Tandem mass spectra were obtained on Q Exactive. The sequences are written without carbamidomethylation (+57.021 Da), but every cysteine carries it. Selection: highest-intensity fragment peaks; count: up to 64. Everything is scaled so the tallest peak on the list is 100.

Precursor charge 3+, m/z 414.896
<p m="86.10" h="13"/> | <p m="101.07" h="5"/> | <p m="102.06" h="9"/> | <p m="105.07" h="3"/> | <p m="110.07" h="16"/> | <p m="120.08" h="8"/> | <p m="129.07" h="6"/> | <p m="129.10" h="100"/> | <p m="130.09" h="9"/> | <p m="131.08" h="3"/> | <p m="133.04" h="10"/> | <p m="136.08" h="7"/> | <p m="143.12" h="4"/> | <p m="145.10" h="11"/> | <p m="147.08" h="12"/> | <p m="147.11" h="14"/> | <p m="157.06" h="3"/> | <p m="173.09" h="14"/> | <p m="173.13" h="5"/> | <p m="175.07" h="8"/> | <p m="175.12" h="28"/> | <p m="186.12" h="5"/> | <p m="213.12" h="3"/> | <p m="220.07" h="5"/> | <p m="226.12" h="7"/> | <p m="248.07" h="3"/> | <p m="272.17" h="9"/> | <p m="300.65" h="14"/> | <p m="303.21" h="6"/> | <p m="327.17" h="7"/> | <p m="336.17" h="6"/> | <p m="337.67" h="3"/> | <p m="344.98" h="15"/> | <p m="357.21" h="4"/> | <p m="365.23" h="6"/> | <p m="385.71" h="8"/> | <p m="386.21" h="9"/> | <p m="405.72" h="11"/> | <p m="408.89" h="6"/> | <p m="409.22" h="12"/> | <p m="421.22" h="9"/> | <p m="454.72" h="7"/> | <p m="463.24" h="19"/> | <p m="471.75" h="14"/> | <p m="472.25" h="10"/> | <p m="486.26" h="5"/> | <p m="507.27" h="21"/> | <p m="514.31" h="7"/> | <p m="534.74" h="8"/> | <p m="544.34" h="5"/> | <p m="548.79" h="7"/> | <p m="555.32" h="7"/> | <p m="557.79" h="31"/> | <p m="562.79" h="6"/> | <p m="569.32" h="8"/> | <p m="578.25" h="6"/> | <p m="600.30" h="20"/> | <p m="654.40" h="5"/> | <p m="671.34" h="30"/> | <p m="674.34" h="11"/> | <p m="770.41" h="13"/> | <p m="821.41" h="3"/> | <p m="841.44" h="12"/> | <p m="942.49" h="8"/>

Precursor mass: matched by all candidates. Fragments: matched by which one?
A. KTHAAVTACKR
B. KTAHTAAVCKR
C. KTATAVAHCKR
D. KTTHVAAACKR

C (KTATAVAHCKR).

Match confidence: 99%
Assignments:
immonium H: 110.07
immonium C(cam): 133.04
internal TA-CO: 145.10
internal TA: 173.09
y1: 175.12
b2-NH3: 213.12
y4++: 300.65
y2: 303.21
y5++: 336.17
y6++: 385.71
precursor-H2O+++: 408.89
precursor-NH3+++: 409.22
y7++: 421.22
y3: 463.24
y8++: 471.75
y8++ iso1: 472.25
y9++: 507.27
y10-H2O++: 548.79
b6-NH3: 555.32
y10++: 557.79
y4: 600.30
y5: 671.34
y6: 770.41
y7: 841.44
y8: 942.49